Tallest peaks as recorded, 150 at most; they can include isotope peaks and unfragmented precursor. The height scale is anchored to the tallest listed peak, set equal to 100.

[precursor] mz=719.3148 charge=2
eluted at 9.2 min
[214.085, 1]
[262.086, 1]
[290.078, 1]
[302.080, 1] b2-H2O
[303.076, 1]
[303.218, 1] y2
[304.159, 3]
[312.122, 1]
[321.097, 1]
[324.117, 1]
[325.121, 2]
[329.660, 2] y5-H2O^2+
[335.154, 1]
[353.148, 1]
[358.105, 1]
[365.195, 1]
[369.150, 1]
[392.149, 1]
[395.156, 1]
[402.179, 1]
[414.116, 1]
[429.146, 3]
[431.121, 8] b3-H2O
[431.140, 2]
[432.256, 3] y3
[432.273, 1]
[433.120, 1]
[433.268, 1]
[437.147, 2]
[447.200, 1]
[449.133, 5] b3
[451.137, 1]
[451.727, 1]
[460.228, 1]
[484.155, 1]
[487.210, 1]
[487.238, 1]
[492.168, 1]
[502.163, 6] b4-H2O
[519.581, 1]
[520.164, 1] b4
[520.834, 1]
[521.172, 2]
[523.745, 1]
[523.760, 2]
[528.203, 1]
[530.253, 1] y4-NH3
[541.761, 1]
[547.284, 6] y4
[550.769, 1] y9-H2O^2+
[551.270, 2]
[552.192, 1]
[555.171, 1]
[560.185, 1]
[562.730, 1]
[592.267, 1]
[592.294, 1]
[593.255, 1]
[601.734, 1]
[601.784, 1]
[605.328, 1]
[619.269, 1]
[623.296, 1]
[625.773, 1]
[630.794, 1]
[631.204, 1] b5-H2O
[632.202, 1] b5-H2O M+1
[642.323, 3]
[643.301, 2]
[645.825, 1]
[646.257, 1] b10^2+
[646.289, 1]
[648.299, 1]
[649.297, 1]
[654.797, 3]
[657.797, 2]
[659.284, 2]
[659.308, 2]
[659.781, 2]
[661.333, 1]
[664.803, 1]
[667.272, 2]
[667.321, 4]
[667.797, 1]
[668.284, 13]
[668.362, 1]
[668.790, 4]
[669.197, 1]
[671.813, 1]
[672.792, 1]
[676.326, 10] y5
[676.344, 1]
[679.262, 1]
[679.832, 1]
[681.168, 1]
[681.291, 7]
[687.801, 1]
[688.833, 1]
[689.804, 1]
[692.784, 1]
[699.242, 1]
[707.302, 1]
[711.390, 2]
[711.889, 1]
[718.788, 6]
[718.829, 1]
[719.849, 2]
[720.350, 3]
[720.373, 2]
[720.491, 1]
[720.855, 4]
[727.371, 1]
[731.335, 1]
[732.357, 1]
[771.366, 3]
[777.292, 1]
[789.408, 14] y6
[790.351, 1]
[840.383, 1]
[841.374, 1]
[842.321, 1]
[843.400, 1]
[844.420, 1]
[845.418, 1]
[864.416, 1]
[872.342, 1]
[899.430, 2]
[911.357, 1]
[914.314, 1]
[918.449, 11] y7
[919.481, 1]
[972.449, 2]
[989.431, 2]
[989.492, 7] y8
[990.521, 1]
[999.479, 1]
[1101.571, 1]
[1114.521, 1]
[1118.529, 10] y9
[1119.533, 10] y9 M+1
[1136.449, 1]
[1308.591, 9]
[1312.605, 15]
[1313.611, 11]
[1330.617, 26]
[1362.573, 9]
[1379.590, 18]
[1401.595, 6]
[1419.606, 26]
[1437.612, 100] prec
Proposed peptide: [Carbamyl]-EM[Oxidation]EAELEDERK
Match confidence: moderate
Not ruled out: none

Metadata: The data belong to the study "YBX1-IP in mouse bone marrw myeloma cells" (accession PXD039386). Derived from Mus musculus. The sample: material: bone marrow myeloma cells; treatment: immunoprecipitation with anti-YBX1 antibody; extract: YBX1 immunoprecipitate, in-gel trypsin digest. For digestion, trypsin was used. How were the spectra acquired? On Q Exactive HF, using CID.